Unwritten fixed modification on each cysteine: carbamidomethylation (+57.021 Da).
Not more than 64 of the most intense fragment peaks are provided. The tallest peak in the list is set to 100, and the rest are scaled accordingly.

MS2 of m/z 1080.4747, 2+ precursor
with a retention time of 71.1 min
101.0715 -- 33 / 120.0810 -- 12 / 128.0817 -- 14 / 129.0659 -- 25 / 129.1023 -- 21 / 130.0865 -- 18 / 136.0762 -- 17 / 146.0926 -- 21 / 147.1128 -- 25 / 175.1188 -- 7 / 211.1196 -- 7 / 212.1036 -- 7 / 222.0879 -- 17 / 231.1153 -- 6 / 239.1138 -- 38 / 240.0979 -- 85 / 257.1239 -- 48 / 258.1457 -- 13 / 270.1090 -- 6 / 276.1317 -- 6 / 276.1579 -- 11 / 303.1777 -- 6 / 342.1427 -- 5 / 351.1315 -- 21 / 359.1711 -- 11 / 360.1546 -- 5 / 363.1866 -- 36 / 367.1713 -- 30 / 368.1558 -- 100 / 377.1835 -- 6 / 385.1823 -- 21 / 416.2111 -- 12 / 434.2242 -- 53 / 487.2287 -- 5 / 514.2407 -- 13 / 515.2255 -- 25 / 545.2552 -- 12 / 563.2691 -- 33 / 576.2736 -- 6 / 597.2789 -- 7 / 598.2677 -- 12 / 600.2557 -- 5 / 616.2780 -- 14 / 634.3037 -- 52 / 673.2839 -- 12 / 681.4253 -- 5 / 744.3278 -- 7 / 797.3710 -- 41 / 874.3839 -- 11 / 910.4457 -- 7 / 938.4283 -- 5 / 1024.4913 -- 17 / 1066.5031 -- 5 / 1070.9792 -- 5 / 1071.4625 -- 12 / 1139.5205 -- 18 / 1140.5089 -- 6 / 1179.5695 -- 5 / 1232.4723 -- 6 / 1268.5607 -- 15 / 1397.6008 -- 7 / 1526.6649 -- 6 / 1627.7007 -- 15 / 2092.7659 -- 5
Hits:
1) QQQFTEEEDNLYAEASEK as its M+1 isotope 0.90
Mods: none; Formula: C91H135N23O38; Monoisotopic mass: 2157.9338 Da; Cleavages seen: 16 of 17; Protein match: Centrosome-associated protein 350 (CEP350, Q5VT06); Position in protein: 2697-2714; Protein's organism: Homo sapiens; Order not fixed by the main ion series: none
Annotated peaks:
101.0715 → a1
120.0810 → imm. F
129.1023 → y1-H2O
130.0865 → y1-NH3
136.0762 → imm. Y
147.1128 → y1
239.1138 → b2-H2O
240.0979 → b2-NH3
257.1239 → b2
258.1457 → y2-H2O
276.1317 → int(QF)
276.1579 → y2
359.1711 → int(QFT-H2O)
363.1866 → y3
367.1713 → b3-H2O
368.1558 → b3-NH3
377.1835 → int(QFT)
385.1823 → b3
416.2111 → y4-H2O
434.2242 → y4
514.2407 → b4-H2O
515.2255 → b4-NH3
545.2552 → y5-H2O
563.2691 → y5
616.2780 → b5-NH3
634.3037 → y6
744.3278 → b6-H2O
797.3710 → y7
910.4457 → y8
1024.4913 → y9
1070.9792 → precursor-H2O 2+
1071.4625 → precursor-NH3 2+
1139.5205 → y10
1232.4723 → b10-NH3
1268.5607 → y11
1397.6008 → y12
1526.6649 → y13
1627.7007 → y14

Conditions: Source organism: Homo sapiens. Conditions of this sample: material: purified centrosomes; extract: centrosome fraction; method: nanoLC-MS/MS, Q Exactive. Digestion of the proteins employed trypsin. Fragmented using HCD.